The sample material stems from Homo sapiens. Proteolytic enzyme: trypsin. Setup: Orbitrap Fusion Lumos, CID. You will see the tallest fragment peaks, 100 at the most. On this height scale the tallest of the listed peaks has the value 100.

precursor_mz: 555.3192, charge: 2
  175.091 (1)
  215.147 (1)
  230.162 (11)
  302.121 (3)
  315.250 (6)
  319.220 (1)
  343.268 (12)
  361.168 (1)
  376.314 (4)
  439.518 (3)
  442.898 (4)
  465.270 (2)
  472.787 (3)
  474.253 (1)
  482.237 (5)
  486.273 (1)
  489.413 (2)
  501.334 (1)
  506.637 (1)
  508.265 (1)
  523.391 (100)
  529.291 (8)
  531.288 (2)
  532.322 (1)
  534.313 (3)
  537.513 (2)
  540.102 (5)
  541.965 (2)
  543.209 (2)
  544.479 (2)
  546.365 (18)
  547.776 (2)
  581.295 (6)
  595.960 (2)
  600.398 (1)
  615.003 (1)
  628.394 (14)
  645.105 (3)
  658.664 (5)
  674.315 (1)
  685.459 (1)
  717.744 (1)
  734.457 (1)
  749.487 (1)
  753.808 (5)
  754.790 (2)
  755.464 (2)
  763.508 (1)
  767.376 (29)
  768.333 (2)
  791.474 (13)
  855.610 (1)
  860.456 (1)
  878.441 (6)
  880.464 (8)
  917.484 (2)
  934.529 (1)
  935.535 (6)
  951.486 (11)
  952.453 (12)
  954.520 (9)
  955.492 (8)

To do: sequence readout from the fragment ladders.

Neutral mass 1108.624 Da (precursor m/z 555.3192, 2+).

y ladder, starting at 19.018 for water plus a proton, read from the C-terminus:
y 482.237: +463.219 = a stretch that the mass alone does not identify
y 581.295: +99.058 = V
y 767.376: +186.081 = W
Intact peptide (MH+) less the final y ion: 342.26 = L/I with the terminal +229.16

From a start of one proton (1.007), the b ions read from the N-terminal end:
b 628.394: +627.387 = a stretch that the mass alone does not identify
b 791.474: +163.080 = Y
b 935.535: +144.061 = a gap (could be G + S, in either order)
Subtract the last b ion from the whole peptide (MH+, less water): 156.09 = R

These singly charged ions give only part of the sequence: [+229.1629]-LWVY<144.061>R. Read L as L or I.

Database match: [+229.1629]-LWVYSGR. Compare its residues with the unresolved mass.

SG weighs 144.053, for the gap of 144.061.
Calculated mass 1108.623 Da; observed 1108.624 Da.

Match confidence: 0.99
Annotation: 767.376 y6, 628.394 b3, 791.474 b4, 315.250 a1, 581.295 y5, 935.535 b6, 482.237 y4, 917.484 b6-H2O, 600.398 a3, 860.456 b5-H2O, 501.334 a2